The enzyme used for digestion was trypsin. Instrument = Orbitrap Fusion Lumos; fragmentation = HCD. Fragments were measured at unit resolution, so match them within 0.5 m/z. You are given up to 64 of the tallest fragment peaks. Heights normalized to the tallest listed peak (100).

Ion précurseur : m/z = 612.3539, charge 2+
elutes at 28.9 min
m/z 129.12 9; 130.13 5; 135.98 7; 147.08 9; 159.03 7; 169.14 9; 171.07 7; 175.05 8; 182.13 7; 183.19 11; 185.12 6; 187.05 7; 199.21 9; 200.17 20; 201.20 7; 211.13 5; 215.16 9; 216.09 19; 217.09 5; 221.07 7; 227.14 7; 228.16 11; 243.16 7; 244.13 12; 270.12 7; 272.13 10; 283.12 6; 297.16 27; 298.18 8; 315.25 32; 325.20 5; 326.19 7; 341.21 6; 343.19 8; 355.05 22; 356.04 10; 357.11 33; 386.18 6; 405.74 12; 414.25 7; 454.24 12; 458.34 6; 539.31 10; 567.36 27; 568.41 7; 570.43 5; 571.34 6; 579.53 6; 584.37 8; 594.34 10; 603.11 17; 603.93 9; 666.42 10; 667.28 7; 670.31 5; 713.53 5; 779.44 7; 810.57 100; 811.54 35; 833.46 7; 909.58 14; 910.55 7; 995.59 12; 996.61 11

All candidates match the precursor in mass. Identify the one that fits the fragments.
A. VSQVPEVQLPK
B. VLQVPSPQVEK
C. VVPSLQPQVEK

A, VSQVPEVQLPK. The b and y ions that match come to 11 for A, 2 for B and 2 for C.

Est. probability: 0.99
Peak annotations: y1-18 (129.12) | y1 (147.08) | a2 (159.03) | b2-18 (169.14) | b2 (187.05) | y2-17 (227.14) | y2 (244.13) | b3-18 (297.16) | b3 (315.25) | y3 or y6(2+) (357.11) | a4 (386.18) | y7(2+) (405.74) | b4 (414.25) | y5-17 (567.36) | y5-17 isotope (568.41) | y5 (584.37) | y6 (713.53) | y7 (810.57) | y7 isotope (811.54) | y8 (909.58) | y8 isotope (910.55)